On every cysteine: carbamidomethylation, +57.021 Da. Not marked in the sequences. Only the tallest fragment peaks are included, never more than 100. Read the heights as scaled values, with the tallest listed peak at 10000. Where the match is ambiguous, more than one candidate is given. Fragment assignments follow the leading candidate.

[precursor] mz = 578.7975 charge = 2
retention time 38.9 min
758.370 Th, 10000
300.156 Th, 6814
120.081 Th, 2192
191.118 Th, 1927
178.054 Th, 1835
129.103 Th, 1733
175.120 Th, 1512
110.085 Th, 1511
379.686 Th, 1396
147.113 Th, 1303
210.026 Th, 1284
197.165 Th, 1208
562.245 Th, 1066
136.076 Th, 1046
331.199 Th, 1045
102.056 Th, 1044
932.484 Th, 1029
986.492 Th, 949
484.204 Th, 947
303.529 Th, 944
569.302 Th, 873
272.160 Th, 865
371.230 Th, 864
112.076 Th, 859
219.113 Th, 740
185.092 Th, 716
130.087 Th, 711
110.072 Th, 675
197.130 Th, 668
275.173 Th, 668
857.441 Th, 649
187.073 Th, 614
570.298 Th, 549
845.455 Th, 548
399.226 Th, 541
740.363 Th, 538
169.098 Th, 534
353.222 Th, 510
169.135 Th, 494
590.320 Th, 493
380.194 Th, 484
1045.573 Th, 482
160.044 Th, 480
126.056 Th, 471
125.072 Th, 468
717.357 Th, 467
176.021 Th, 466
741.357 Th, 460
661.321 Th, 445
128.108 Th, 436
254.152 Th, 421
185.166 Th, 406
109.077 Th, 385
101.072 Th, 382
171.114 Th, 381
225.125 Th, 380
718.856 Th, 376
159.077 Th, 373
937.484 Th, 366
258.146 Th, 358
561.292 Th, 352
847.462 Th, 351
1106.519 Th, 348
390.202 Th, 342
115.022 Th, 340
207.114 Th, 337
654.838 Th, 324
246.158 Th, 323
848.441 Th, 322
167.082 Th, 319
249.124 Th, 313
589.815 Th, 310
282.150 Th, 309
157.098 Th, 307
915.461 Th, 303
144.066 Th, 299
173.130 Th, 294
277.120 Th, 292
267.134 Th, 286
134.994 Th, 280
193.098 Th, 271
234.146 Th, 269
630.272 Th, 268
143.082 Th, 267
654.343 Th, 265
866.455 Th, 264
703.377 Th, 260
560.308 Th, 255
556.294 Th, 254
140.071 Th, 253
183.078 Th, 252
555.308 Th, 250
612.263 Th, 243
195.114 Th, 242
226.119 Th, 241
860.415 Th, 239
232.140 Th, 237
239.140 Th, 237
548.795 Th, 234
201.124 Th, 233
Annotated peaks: 101.07 [Imm-Q], 129.10 [y1-H2O], 130.09 [y1-NH3], 147.11 [y1], 159.08 [a2], 187.07 [b2], 254.15 [int(PVG)], 258.15 [y2-NH3], 272.16 [a3], 275.17 [y2], 282.15 [b3-H2O], 300.16 [b3], 353.22 [int(VPVG)], 371.23 [a4], 379.69 [y7++], 390.20 [y3], 399.23 [b4], 484.20 [int(PVGDD)], 562.25 [y5], 612.26 [int(PVGDDQ)], 661.32 [y6], 740.36 [y7-H2O], 741.36 [y7-NH3], 758.37 [y7], 857.44 [y8]
Rank 1: ADLVPVGDDQK (99%)
Mods: none; Chemical formula: C49H81N13O19; Calculated mass: 1155.5772 Da; Error: +2.8 ppm; Intensity explained: 44%; Cleavages seen: 8 of 10; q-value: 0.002; Observed mass: 1155.580 Da; Order not fixed by the main ion series: A1-D2, G7-D8

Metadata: Taxon: Cohnella sp. Cleaved with trypsin. Measured on Q Exactive HF (HCD).